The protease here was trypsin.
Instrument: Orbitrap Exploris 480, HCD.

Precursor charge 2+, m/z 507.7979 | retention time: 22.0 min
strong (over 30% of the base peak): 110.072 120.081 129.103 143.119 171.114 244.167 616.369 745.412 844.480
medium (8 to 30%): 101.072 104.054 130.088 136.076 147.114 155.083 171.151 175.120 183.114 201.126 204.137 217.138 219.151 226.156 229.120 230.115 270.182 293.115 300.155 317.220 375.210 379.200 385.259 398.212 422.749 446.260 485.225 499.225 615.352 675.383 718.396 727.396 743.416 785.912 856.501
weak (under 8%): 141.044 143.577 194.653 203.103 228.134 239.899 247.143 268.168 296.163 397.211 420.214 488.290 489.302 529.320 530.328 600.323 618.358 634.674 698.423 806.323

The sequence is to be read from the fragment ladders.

The 2+ precursor ion, m/z 507.7979, has neutral mass 1013.581 Da.

Starting from water plus a proton (19.018), the y series reads from the C-terminus:
y1 147.114: +128.096 = K
y2 204.137: +57.023 = G
y3 317.220: +113.083 = L/I
y4 446.260: +129.040 = E
y6 616.369: +170.109 = possibly A + V, or G + L/I
y7 745.412: +129.043 = E
y8 844.480: +99.068 = V
End of the y ladder to MH+: 170.11 = possibly A + V, or G + L/I

b-ion ladder, read starting at the N-terminus, from a single proton (1.007):
b2 171.114: +170.107 = possibly A + V, or G + L/I
b3 270.182: +99.068 = V

Reading, N- to C-terminus: (170.107 Da)VE(170.109 Da)ELGK (unresolved stretches are given as masses). L = Leu or Ile.

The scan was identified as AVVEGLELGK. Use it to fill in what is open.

AV accounts for the 170.107 gap (calc. 170.106).
GL accounts for the 170.109 gap (calc. 170.106).
The whole peptide comes to 1013.576 Da, against 1013.581 measured.

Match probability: 0.99
Labelled peaks: 147.11 (y1), 204.14 (y2), 317.22 (y3), 446.26 (y4), 616.37 (y6), 745.41 (y7), 844.48 (y8), 422.75 (y8++), 171.11 (b2), 270.18 (b3), 129.10 (y1-H2O), 130.09 (y1-NH3), 727.40 (y7-H2O), 143.12 (a2), 201.13 (int. VE-CO), 229.12 (int. VE), 300.16 (int. EGL)